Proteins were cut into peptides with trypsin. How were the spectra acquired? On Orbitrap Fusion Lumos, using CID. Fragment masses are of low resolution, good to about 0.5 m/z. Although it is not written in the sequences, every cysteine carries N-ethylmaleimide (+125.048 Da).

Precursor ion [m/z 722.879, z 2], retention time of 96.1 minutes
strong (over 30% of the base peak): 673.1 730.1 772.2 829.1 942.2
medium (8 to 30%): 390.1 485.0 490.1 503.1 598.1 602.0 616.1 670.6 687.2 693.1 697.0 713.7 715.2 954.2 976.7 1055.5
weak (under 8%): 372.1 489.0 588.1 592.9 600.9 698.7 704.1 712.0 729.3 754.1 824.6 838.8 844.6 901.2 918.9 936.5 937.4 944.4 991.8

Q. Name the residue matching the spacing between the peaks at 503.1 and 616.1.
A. The residue matching the gap of 113.0 is leucine or isoleucine (L/I), residue mass 113.1.

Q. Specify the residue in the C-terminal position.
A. The residue is lysine (K).

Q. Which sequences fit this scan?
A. EFIILVGPSGCGK, probability 99%

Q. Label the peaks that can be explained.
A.
489.0	y4
673.1	y6
730.1	y7
829.1	y8
942.2	y9
1055.5	y10
390.1	b3
503.1	b4
616.1	b5
715.2	b6
772.2	b7
712.0	y7-H2O
372.1	b3-H2O
485.0	b4-H2O
598.1	b5-H2O
588.1	a5
713.7	precursor-H2O(2+)

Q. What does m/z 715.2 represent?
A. At m/z 715.2: b6, corresponding to the first 6 residues (EFIILV), charge 1+.

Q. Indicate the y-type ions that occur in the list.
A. y4, y6, y7, y8, y9 and y10.